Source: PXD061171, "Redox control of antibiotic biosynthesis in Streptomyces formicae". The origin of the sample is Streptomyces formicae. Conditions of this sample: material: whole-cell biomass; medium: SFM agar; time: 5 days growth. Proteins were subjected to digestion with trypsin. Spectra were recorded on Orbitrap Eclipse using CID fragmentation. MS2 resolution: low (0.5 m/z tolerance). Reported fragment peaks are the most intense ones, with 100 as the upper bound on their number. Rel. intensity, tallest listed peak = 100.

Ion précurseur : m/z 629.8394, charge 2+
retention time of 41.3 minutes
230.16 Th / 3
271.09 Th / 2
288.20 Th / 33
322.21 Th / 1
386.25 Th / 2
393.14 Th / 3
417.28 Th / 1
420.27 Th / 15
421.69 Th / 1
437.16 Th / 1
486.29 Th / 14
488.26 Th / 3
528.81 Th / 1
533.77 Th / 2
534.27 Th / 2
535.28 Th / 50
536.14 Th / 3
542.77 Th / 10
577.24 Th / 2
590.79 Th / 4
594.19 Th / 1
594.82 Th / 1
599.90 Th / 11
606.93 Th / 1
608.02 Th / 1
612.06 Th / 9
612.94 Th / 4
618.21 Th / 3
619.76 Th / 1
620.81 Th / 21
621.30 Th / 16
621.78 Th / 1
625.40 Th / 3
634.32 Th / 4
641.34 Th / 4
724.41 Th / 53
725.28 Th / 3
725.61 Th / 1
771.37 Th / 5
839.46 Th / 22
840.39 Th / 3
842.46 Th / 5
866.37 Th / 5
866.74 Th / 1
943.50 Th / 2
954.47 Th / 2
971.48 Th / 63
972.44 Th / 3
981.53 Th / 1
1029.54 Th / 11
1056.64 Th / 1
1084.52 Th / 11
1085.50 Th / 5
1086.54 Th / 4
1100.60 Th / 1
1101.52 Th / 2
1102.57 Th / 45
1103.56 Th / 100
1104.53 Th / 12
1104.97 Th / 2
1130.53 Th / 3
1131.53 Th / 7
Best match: (tmtpro)-DDVHAELR
Probability correct: 99%
PTMs: a TMTpro tag on the N-terminus | Calculated mass: 1257.6638 Da | Precursor error: +0.4 ppm | Matched intensity: 55% | Stretches of unproven order: none
Fragment ions:
| m/z | ion |
|---|---|
| 288.20 | y2 |
| 417.28 | y3 |
| 420.27 | b1 |
| 486.29 | b6^2 |
| 488.26 | y4 |
| 535.28 | b2 |
| 536.14 | b2 isotope |
| 542.77 | b7^2 |
| 620.81 | precursor-18^2 |
| 625.40 | y5 |
| 634.32 | b3 |
| 724.41 | y6 |
| 725.28 | y6 isotope |
| 771.37 | b4 |
| 839.46 | y7 |
| 840.39 | y7 isotope |
| 842.46 | b5 |
| 943.50 | a6 |
| 971.48 | b6 |
| 972.44 | b6 isotope |
| 1084.52 | b7 |
| 1085.50 | b7 isotope |